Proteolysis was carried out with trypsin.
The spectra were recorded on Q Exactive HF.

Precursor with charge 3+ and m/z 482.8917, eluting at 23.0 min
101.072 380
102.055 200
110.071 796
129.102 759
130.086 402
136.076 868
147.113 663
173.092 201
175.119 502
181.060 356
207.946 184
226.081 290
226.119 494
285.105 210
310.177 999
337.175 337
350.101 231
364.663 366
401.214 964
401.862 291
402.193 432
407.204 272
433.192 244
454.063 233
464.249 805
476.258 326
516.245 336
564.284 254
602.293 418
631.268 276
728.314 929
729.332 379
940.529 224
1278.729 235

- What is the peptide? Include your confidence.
  QDPQLHPDDPER (almost certain)

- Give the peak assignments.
  101.072 is a1 | 102.055 is immonium E | 110.071 is immonium H | 175.119 is y1 | 226.081 is b2-H2O | 364.663 is y6 2+ | 401.214 is y3 | 401.862 is y10 3+ | 402.193 is y10 3+ iso1 | 433.192 is y7 2+ | 516.245 is y4 | 564.284 is b5-H2O | 602.293 is y10 2+ | 631.268 is y5 | 728.314 is y6